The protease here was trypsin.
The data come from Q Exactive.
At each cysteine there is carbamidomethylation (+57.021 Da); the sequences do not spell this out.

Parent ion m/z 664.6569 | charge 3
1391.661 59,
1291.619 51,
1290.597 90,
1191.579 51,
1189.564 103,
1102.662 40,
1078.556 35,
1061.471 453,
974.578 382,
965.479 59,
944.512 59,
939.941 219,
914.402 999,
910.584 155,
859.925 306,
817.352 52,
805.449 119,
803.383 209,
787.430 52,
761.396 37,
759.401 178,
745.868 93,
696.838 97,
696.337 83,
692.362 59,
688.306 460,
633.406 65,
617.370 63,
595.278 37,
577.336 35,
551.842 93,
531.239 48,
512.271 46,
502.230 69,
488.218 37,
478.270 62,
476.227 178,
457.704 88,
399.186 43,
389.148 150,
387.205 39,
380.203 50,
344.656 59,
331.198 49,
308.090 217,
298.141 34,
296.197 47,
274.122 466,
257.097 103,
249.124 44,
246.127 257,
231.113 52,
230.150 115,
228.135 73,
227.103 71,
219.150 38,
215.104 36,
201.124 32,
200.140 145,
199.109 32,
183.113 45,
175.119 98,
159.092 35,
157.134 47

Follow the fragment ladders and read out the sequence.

From precursor m/z 664.6569 and charge 3+, the neutral mass comes to 1990.949 Da.

y ions read from the C-terminal end; the starting point is water plus a proton (19.018):
y1 175.119: +156.101 = R
y3 476.227: +301.108 = tentatively D + W, order unknown
y5 688.306: +212.079 = tentatively D + P, order unknown
y6 817.352: +129.046 = E
y7 914.402: +97.050 = P
y8 1061.471: +147.069 = F
y9 1189.564: +128.093 = K
y11 1391.661: +202.097 = tentatively A + M, or T + T, order unknown
Delta (MH+ - last y): 600.30 = an unread stretch

For the b series, read from the N-terminus and start from a proton (1.007):
b2 274.122: +273.115 = tentatively C(+57.02) + L/I, or S + W, order unknown
b3 387.205: +113.083 = L/I
b4 502.230: +115.025 = D
b 1078.556: +576.326 = an unread stretch

Joining the ladders at b 502.230 and y 1391.661: 99.07 = V

The steps fix [273.115]LDV[202.097]KFPE[212.079][301.108]R, where a mass stands for residues that they leave open. I and L are not distinguished.

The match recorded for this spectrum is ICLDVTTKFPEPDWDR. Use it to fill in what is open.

- IC(cam): calculated 273.115, observed 273.115
- TT: calculated 202.095, observed 202.097
- PD: calculated 212.080, observed 212.079
- WD: calculated 301.106, observed 301.108
Peptide mass: 1990.946 Da (calculated).

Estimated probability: 0.99
Labelled peaks:
914.402	y(7)+
274.122	b(2)+
688.306	y(5)+
1061.471	y(8)+
859.925	y(14)++
246.127	a(2)+
939.941	y(15)++
476.227	y(3)+
389.148	CLD internal
230.150	TK internal
1189.564	y(9)+
175.119	y(1)+
696.838	y(11)++ isotope
745.868	y(12)++
457.704	y(7)++
696.337	y(11)++
227.103	PE internal
502.230	b(4)+
478.270	TTKF internal
1391.661	y(11)+
344.656	y(5)++
817.352	y(6)+
331.198	TTK internal
531.239	y(8)++
183.113	VT-H2O internal
387.205	b(3)+
488.218	CLDV internal
215.104	DV internal
1078.556	b(9)+
159.092	imm(W)
201.124	VT internal
199.109	PE-CO internal